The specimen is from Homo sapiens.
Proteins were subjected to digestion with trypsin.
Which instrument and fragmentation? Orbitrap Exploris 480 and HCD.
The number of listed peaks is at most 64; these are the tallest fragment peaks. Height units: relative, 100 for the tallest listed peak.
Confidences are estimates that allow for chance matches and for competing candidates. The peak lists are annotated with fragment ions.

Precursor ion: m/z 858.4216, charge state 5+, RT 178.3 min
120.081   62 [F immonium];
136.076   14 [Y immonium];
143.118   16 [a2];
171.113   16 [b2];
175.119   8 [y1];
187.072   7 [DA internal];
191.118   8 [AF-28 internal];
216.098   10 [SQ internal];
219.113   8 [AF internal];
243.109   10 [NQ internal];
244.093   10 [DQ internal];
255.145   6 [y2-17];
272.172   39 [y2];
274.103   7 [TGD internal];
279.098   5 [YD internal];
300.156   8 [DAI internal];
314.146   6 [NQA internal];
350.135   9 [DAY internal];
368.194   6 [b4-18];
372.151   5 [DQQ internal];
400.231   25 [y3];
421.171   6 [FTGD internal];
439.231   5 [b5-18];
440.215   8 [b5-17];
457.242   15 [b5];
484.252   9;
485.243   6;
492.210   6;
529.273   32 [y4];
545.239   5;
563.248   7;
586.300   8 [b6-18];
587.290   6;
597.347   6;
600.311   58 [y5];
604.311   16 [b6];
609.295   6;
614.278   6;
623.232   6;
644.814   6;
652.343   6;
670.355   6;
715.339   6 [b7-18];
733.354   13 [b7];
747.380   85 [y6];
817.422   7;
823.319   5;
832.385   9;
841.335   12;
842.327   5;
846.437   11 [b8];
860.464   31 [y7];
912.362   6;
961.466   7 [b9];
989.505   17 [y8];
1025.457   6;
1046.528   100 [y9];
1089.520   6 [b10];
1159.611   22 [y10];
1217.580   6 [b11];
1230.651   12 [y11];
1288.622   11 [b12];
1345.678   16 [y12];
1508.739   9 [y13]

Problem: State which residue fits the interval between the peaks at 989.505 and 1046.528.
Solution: The observed gap, 57.023, agrees with the residue mass of glycine (G), 57.021.

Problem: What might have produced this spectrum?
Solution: GLSQAFELDQQAFSVGLNQAIAFTGDAYDAIGELFAEQPR [confident]

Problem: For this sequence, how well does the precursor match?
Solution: Since the calculated m/z is 858.4225, the error works out to -1.0 ppm.

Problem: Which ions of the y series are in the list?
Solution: y1, y2, y3, y4, y5, y6, y7, y8, y9, y10, y11, y12 and y13.

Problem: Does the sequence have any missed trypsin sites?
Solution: Missed sites: 0.

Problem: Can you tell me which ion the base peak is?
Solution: Ion y9 is the peak at m/z 1046.528: the last 9 residues (GELFAEQPR), charge 1+.